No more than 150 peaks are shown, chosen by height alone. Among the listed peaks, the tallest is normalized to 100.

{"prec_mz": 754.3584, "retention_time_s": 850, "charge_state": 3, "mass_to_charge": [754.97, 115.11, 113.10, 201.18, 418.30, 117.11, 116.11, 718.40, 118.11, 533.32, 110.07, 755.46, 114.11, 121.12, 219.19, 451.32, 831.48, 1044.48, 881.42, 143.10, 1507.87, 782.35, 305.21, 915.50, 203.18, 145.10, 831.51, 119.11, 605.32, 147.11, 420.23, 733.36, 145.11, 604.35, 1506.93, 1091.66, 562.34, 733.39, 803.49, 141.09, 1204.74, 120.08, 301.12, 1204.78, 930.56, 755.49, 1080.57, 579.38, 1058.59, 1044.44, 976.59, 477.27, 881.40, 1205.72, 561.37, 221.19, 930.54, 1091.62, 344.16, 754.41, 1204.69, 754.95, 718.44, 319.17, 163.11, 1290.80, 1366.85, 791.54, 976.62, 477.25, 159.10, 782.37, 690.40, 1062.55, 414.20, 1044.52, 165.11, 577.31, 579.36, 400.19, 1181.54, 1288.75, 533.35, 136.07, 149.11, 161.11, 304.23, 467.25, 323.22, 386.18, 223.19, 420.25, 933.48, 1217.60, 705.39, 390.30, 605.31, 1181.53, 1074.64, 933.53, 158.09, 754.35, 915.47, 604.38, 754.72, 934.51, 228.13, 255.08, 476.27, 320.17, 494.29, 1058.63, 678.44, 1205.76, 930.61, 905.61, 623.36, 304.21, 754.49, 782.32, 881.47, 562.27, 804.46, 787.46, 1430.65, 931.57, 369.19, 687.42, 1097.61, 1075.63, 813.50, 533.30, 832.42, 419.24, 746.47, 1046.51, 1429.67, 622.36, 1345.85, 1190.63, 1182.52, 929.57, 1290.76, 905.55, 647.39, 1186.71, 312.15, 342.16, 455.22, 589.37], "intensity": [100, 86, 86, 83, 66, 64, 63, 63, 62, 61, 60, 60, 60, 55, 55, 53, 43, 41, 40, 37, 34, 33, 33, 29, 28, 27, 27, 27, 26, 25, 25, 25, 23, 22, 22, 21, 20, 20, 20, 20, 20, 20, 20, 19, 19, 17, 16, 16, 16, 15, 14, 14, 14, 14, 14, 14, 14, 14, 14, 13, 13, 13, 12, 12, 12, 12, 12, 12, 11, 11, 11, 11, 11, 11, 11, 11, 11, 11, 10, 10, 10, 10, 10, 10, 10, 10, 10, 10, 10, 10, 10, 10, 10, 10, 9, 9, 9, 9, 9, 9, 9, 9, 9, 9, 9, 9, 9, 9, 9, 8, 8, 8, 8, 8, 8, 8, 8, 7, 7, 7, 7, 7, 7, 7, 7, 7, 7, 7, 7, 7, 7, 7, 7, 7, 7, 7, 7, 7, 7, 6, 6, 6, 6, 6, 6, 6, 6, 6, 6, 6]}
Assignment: [+304.2054]-DGQQVTFHYVGYNESGR
P(correct): 0.99
Competing matches: n/a
Formula: C92[13C]7H145N28[15N]O32 | Precursor error: -12.5 ppm | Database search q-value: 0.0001 | Observed mass: 2260.053 Da | Order not fixed by the main ion series: G11-E14, S15-R17
Peak labels:
imm(H)	110.07
reporter ion	113.10
reporter ion	114.11
reporter ion	115.11
reporter ion	116.11
reporter ion	117.11
reporter ion	118.11
reporter ion	119.11
reporter ion	121.12
imm(Y)	136.07
y1-NH3	158.09
tag ion	305.21
y3	319.17
b1	420.23
b2	477.27
a3	577.31
b3	605.32
b4	733.36
y7	782.35
y8	881.40
b6-H2O	915.47
b6	933.48
y9	1044.48
b7-H2O	1062.55
b7	1080.57
y10	1181.53
b8	1217.60
y12	1429.67

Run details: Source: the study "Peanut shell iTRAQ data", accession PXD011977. Species of origin: Arachis hypogaea. Conditions of this sample: run type: fraction series; material: shell; extract: high-pH reversed-phase peptide fraction; itraq channels: mixed treatment conditions. Digestion enzyme: trypsin. Spectra from TripleTOF 5600.